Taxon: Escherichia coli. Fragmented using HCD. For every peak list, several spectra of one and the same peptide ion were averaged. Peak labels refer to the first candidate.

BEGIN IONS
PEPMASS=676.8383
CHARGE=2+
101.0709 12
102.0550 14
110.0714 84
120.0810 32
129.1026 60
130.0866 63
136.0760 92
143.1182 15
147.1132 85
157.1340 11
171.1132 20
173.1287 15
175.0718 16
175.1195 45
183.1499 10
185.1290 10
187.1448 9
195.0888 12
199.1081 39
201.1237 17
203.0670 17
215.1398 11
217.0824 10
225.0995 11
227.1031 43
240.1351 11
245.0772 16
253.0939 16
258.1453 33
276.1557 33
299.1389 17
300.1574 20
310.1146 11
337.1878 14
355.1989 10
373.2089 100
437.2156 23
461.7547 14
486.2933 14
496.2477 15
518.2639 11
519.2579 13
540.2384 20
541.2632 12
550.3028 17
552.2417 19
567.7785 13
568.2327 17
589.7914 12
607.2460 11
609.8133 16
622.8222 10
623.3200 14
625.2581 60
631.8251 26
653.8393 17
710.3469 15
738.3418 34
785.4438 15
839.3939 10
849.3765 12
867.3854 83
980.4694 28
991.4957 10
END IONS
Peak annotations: 147.1132: y1, 276.1557: y2, 373.2089: y3, 486.2933: y4, 785.4438: y7, 461.7547: y8^2, 203.0670: b2, 568.2327: b5, 625.2581: b6, 738.3418: b7, 867.3854: b8, 980.4694: b9, 129.1026: y1-H2O, 130.0866: y1-NH3, 258.1453: y2-H2O, 355.1989: y3-H2O, 607.2460: b6-H2O, 849.3765: b8-H2O, 175.0718: a2, 540.2384: a5, 710.3469: a7, 839.3939: a8, 143.1182: int(GI-CO), 171.1132: int(GI), 173.1287: int(SL-CO), 195.0888: int(HG), 199.1081: int(PE-CO), 201.1237: int(SL), 225.0995: int(DH-CO), 227.1031: int(PE), 253.0939: int(DH), 300.1574: int(GIE), 310.1146: int(DHG), 437.2156: int(HGIE), 102.0550: immonium E, 110.0714: immonium H
Best hit: N[Deamidated]SLDHGIELPEK
Estimated confidence: 99%
Modifications: deamidation on N1; Elemental formula: C58H93N15O22; Calculated mass: 1351.6620 Da; Share of listed intensity explained: 68%; Backbone bonds with an ion: 9 of 11; Source protein: Chemotaxis protein CheA (cheA, P07363); Residues: 380-391; Species: Escherichia coli; Residues whose order the peaks leave open: N1-S2, L3-D4